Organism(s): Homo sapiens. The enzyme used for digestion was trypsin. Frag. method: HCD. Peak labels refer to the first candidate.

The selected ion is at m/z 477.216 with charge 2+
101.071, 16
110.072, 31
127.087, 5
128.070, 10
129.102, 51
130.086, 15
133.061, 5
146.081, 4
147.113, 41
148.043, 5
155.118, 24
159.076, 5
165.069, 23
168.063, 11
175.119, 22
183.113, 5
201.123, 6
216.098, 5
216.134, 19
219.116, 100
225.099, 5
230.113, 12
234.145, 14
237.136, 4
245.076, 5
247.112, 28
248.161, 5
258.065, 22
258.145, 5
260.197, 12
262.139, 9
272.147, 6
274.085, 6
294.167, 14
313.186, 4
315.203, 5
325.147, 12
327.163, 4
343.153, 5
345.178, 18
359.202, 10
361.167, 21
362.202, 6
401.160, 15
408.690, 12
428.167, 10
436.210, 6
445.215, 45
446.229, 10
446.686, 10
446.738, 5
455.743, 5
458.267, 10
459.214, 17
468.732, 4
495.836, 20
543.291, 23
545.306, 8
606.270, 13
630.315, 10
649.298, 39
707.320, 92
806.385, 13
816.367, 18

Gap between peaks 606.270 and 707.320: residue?
Delta = 101.050; match: threonine (T) (residue mass 101.048).

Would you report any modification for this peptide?
Yes, it is modified: oxidation on M1.

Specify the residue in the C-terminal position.
K, lysine.

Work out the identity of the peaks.
219.116 (a2); 707.320 (y6); 129.102 (y1-H2O); 445.215 (precursor-CH4SO^2); 147.113 (y1); 247.112 (b2); 216.134 (y2-H2O); 345.178 (y3-NH3); 459.214 (y4-H2O); 101.071 (imm(Q)); 130.086 (y1-NH3); 234.145 (y2); 606.270 (y5); 806.385 (y7); 230.113 (y4-H2O^2); 362.202 (y3); 183.113 (b2-CH4SO)

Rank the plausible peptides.
M(+15.99)VTEDQSK
Certainty: 0.99

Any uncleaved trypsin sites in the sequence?
No missed sites.

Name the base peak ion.
m/z 219.116 is due to a2, that is, the first 2 residues (MV), charge 1+, minus CO.